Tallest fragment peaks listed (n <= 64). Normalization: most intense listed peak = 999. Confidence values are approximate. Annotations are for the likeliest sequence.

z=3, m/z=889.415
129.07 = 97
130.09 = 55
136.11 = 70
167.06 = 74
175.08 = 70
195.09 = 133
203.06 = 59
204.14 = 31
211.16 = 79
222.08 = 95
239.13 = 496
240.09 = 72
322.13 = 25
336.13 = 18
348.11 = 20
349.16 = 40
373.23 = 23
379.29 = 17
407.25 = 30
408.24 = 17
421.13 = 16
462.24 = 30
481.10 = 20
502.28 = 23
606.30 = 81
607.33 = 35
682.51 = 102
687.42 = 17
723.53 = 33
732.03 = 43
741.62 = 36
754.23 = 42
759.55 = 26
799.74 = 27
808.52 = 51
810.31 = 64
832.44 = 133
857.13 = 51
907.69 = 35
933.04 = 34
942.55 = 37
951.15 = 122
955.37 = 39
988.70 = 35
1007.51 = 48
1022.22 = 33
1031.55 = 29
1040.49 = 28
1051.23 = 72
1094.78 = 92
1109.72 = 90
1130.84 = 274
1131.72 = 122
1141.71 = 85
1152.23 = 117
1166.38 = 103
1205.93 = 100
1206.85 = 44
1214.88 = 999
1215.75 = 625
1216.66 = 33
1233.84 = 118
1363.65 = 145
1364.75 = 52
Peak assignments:
- y3 +SDK, 349.16
- y3^2, 175.08
- y4 +L, 462.24
- y6 +GS, 606.30
- y8 +SD, 808.52
- y9 +F, 955.37
- y10 +W, 1141.71
- y20^2, 1130.84
- y21^2 +A, 1166.38
- y22^2 +P, 1214.88
- y22^3, 810.31
- b2 +TH, 239.13
- b3 +P, 336.13
- b4 +A, 407.25
- y1-H2O, 129.07
- b2-NH3, 222.08
- b4-H2O^2, 195.09
- a2, 211.16
- y22-H2O^2 or y22-NH3^2, 1205.93
- y6 M+1, 607.33
Peptide: THPAPSMGSLRNEFWFSDGSLSDK
Chance of being right: 90%
PTMs: none; Molecular formula: C117H172N32O38S; Bond coverage: 9 of 23; Protein: Signal-induced proliferation-associated 1-like protein 2 (Sipa1l2, Q80TE4); Protein's organism: Mus musculus

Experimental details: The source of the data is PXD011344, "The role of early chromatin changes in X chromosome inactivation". The analysed material came from Mus musculus. Recorded for this sample: strain: TX1072 female embryonic stem cell line or derived clone; material: embryonic stem cell nuclear extract; extract: anti-FLAG immunoprecipitation, on-bead digest. The protease here was trypsin. For these measurements the instrument was Orbitrap Fusion and fragmentation was done by HCD. Fragment tolerance: 0.5 m/z.